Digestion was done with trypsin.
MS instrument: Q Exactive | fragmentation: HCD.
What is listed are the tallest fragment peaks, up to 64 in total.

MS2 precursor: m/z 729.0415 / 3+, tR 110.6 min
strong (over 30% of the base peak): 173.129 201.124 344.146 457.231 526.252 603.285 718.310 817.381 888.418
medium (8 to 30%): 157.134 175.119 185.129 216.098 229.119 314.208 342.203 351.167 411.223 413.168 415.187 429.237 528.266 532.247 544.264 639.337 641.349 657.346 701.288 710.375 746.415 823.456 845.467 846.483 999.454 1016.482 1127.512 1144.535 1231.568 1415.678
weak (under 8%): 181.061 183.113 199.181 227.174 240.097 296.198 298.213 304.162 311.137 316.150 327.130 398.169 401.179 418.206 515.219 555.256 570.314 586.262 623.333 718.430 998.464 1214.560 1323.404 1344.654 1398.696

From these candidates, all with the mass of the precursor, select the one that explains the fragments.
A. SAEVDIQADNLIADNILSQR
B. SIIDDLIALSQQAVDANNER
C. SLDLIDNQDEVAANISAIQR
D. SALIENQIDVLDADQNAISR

B, that is, SIIDDLIALSQQAVDANNER.

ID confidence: almost certain
Explained peaks: y1 (175.119), y2 (304.162), y3 (418.206), y4 (532.247), y5 (603.285), y6 (718.310), y7 (817.381), y8 (888.418), y9 (1016.482), y10 (1144.535), y11 (1231.568), y12 (1344.654), y13 (1415.678), b2 (201.124), b3 (314.208), b4 (429.237), b5 (544.264), b6 (657.346), y3-NH3 (401.179), y4-NH3 (515.219), y5-NH3 (586.262), y6-NH3 (701.288), y9-H2O (998.464), y9-NH3 (999.454), y10-NH3 (1127.512), b2-H2O (183.113), b3-H2O (296.198), b4-H2O (411.223), b5-H2O (526.252), b6-H2O (639.337), b8-H2O (823.456), a2 (173.129), IA-CO internal (157.134), IA internal (185.129), II-CO internal (199.181), SQ internal (216.098), II internal (227.174), ID internal (229.119), LIA internal (298.213), IID internal (342.203), IDD internal (344.146), IIDD internal (457.231)